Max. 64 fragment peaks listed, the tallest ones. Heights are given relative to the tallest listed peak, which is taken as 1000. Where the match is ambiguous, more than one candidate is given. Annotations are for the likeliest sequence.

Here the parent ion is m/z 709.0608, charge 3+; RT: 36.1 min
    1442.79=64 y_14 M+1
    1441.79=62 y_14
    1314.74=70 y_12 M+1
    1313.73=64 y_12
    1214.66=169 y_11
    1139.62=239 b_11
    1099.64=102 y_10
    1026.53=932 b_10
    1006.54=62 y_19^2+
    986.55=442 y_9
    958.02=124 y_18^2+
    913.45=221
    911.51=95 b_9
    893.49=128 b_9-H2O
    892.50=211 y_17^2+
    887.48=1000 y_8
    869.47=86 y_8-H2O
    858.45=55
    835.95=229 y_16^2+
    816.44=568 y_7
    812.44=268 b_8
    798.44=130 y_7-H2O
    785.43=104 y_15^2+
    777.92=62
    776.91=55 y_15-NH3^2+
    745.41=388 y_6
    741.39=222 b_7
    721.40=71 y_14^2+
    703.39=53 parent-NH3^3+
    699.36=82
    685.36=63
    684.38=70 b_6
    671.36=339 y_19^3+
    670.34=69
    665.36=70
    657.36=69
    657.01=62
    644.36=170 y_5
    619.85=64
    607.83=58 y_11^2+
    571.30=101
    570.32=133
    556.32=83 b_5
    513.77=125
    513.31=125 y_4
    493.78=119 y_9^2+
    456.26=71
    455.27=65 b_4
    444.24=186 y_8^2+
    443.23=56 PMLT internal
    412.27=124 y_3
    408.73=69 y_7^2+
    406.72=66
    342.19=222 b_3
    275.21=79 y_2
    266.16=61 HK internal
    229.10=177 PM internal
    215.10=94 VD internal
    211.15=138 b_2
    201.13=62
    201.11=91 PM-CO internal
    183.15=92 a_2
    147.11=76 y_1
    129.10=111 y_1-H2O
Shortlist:
#1 IPMLTQGAVDIVAATMTHKK | 99%
Modified residues: none
Chemical formula: C93H161N25O27S2
Cleavages seen: 19 of 19
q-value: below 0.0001
Protein match: Amino acid ABC transporter substrate-binding protein (C3Y92_19265, A0A4P6HPM8)
Residues: 87-106
Order taken from the database: none

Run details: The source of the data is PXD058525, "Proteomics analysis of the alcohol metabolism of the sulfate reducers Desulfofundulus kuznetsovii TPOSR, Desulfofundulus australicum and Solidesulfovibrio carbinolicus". Sample conditions: material: cells; genotype: wild type; treatment: electron donor: ethanol; dose: 20 mM; medium: sulfate basal medium with cobalt and vitamin B12; time: mid-exponential phase. The peptides come from proteins digested with trypsin. The spectra come from Orbitrap Exploris 480, and fragmentation was by HCD.